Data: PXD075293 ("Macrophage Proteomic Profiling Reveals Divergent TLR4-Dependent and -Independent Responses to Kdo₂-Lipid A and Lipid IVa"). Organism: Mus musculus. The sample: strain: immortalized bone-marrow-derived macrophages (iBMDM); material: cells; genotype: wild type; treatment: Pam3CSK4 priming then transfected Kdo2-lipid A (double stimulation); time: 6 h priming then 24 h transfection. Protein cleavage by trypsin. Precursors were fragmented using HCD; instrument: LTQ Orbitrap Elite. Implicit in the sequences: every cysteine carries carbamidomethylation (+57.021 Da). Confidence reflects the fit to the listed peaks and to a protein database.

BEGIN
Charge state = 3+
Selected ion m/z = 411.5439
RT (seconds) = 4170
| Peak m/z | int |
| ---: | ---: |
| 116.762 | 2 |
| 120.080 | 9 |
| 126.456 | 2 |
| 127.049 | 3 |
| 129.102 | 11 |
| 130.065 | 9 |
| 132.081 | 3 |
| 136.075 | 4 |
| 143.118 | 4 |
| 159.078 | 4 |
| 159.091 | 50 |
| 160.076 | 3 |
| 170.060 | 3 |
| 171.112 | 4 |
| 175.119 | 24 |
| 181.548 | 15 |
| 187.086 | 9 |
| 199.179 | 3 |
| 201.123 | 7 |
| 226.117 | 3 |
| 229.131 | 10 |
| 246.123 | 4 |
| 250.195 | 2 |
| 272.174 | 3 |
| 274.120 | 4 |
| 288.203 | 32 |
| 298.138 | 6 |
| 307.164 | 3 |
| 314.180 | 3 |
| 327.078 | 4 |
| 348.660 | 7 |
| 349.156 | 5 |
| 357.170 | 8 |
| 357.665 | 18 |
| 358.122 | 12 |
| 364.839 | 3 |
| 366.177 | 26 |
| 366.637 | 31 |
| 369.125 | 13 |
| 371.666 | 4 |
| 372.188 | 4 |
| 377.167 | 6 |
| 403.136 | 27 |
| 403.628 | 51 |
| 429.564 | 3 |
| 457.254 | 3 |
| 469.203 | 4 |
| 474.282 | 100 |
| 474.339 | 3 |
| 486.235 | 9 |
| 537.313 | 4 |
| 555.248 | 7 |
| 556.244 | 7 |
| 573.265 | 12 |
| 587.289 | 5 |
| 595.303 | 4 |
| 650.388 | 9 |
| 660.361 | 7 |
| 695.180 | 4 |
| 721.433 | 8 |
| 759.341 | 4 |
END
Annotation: y_1 at 175.119, y_2 at 288.203, y_3 at 474.282, y_4 at 660.361, b_4 at 372.188, b_5 at 486.235, b_6 at 573.265, b_7 at 759.341, y_3-NH3 at 457.254, y_3-NH3++ at 229.131, b_5-NH3 at 469.203, b_6-H2O at 555.248, int. SW-CO at 246.123, int. SW at 274.120, int. KAN at 314.180, Imm-W at 159.091
Rank 1: GDKANSWWLR
Chance of being right: 0.99
Modifications: none; Theoretical neutral mass: 1231.6098 Da; Error: +0.1 ppm; Bond coverage: 6 of 9; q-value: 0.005; From protein: Bifunctional purine biosynthesis protein ATIC (Atic, Q9CWJ9); Position in protein: 459-468; Neutral mass: 1231.610 Da; Peptide ends: one end was not made by the enzyme; Residues the ladder does not order: G1-A4